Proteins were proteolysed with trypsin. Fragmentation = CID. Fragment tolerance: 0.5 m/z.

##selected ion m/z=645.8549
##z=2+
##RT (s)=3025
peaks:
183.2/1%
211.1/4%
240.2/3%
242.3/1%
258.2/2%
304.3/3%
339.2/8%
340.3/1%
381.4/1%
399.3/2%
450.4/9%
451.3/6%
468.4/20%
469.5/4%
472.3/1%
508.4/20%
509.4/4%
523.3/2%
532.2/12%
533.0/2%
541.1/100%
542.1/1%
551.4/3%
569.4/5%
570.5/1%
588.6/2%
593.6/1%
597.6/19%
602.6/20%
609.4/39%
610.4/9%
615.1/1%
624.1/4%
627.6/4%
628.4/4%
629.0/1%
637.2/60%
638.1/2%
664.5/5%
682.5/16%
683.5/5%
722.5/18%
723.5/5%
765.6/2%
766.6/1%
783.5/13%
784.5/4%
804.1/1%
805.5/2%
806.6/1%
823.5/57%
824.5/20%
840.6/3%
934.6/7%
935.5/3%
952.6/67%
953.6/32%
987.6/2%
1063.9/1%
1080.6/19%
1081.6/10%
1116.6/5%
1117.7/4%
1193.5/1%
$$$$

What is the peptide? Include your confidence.
* PLKETITGFER | near certain, 99%

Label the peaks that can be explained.
b2 (211.1); y2 (304.3); b3 (339.2); b4-18 (450.4); b4 (468.4); b4 M+1 (469.5); y4 (508.4); y4 M+1 (509.4); y9^2 (541.1); b5-18 (551.4); b5 (569.4); b5 M+1 (570.5); y10^2 (597.6); y5 (609.4); y5 M+1 (610.4); prec-18^2 (637.2); b6-18 (664.5); b6 (682.5); b6 M+1 (683.5); y6 (722.5); y6 M+1 (723.5); b7-18 (765.6); b7 (783.5); b7 M+1 (784.5); y7 (823.5); y7 M+1 (824.5); b8 (840.6); y8-18 (934.6); y8 (952.6); y8 M+1 (953.6); b9 (987.6); y9 (1080.6); y9 M+1 (1081.6); b10 (1116.6); b10 M+1 (1117.7)

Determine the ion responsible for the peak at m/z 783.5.
m/z 783.5 is due to b7, that is, the first 7 residues (PLKETIT), charge 1+.